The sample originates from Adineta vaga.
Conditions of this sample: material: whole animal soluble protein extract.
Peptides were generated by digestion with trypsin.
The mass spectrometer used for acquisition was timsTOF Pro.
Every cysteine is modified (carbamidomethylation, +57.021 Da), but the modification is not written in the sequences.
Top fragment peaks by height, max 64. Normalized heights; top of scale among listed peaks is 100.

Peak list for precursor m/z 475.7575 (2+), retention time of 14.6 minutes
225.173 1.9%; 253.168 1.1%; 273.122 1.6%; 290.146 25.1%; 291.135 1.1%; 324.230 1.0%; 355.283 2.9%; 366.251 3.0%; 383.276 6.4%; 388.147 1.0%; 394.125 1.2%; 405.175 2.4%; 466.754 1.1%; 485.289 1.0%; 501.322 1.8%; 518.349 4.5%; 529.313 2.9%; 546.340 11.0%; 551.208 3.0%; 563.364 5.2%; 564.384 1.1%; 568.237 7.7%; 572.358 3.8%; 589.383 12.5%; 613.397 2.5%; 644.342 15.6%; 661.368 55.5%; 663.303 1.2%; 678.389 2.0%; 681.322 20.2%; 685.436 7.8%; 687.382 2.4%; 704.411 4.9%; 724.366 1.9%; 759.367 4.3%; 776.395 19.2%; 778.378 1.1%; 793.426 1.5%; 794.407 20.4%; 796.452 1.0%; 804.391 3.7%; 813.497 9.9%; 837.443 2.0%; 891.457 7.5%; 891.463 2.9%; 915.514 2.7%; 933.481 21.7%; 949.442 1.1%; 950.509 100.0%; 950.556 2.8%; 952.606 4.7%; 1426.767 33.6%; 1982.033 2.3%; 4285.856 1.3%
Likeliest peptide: RLLYDDR, 65%; RILYDDR, 35%
Leucine and isoleucine cannot be told apart here.
Observed mass: 949.500 Da
Explained peaks, taking the likeliest candidate: y2 at 290.146; y3 at 405.175; y4 at 568.237; y5 at 681.322; y6 at 794.407; b3 at 383.276; b4 at 546.340; b5 at 661.368; b6 at 776.395; y2-NH3 at 273.122; y3-NH3 at 388.147; y4-NH3 at 551.208; b2-NH3 at 253.168; b3-NH3 at 366.251; b4-NH3 at 529.313; b5-NH3 at 644.342; b6-NH3 at 759.367; a3 at 355.283; a4 at 518.349; parent-H2O++ at 466.754; parent at 950.509; internal YDD at 394.125